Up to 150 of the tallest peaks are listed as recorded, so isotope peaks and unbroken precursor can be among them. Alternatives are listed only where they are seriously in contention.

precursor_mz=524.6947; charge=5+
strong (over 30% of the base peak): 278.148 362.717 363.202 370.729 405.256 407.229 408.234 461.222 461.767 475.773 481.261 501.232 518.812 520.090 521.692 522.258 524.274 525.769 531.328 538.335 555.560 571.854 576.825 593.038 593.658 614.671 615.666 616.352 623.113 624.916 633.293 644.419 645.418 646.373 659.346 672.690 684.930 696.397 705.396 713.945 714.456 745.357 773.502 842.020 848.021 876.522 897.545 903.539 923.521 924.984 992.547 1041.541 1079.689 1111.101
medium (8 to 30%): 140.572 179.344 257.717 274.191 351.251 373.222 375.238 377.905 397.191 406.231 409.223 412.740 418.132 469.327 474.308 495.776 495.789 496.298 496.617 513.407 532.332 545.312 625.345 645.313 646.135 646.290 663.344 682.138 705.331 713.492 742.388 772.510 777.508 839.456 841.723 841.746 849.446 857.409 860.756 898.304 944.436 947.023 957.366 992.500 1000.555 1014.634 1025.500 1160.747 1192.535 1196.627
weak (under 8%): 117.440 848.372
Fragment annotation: y2 +VR (274.191), y3 +T (375.238), y4 +V (474.308), y5 +G (531.328), y6 +L (644.419), y7 +K (772.510), y9 +LE (1014.634), y12 2+ +VRV (684.930), y14 2+ +KG (777.508), y15 2+ +E (842.020), b5 (646.290), b16 3+ (659.346), y16-NH3 2+ (897.545), b12-NH3 2+ (745.357), y5 M+1 (532.332), y6 M+1 (645.418)
Best hit: MTRQEYQEKGVRVLEKLGVTVR (confidence 0.90)
Mods: none
Molecular formula: C113H195N35O34S
Mass error: +1.7 ppm
Protein match: Actin-related protein 2 (Actr2, P61161)
Position in protein: 373-394
Taxon: Mus musculus

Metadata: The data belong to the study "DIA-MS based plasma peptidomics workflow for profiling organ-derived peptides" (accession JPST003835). Organism(s): Mus musculus. Recorded for this sample: material: liver; extract: endogenous peptide extract. Digestion: none; peptides measured without protease treatment. Spectra from timsTOF HT.